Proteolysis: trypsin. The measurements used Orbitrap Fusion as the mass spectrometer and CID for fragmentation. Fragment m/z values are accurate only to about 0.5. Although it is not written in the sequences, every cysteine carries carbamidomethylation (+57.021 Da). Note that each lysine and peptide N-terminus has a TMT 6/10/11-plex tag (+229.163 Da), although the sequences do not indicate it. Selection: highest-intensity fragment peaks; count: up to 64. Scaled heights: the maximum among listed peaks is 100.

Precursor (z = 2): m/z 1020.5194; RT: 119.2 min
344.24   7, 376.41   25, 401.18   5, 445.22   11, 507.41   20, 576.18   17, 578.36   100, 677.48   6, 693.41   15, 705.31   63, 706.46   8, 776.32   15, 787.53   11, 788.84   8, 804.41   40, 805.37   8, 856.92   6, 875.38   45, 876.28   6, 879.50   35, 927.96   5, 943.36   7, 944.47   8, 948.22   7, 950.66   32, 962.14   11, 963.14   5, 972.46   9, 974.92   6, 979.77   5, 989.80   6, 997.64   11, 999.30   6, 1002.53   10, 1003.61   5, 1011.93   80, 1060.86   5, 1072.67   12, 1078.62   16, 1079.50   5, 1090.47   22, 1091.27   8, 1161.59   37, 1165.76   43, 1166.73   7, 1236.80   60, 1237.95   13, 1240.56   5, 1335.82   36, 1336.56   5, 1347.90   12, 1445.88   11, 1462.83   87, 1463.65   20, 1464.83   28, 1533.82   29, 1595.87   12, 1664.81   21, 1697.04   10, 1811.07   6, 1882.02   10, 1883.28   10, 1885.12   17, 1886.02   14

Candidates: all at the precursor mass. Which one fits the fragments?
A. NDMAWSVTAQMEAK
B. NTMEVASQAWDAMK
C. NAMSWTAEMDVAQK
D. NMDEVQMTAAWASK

B, namely NTMEVASQAWDAMK. The matched b and y ions number 6 for A, 26 for B, 4 for C and 5 for D.

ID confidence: 0.99
Ion assignments:
376.41	y1
507.41	y2
578.36	y3
693.41	y4
879.50	y5
950.66	y6
1078.62	y7
1165.76	y8
1236.80	y9
1335.82	y10
1464.83	y11
1595.87	y12
1697.04	y13
344.24	b1
445.22	b2
576.18	b3
705.31	b4
804.41	b5
875.38	b6
1090.47	b8
1161.59	b9
1347.90	b10
1462.83	b11
1533.82	b12
1664.81	b13
787.53	b5-NH3
944.47	b7-H2O
1072.67	b8-H2O
1445.88	b11-NH3
677.48	a4
776.32	a5
1011.93	prec-H2O²⁺
706.46	b4 isotope
805.37	b5 isotope
876.28	b6 isotope
1079.50	y7 isotope
1091.27	b8 isotope
1166.73	y8 isotope
1237.95	y9 isotope
1463.65	b11 isotope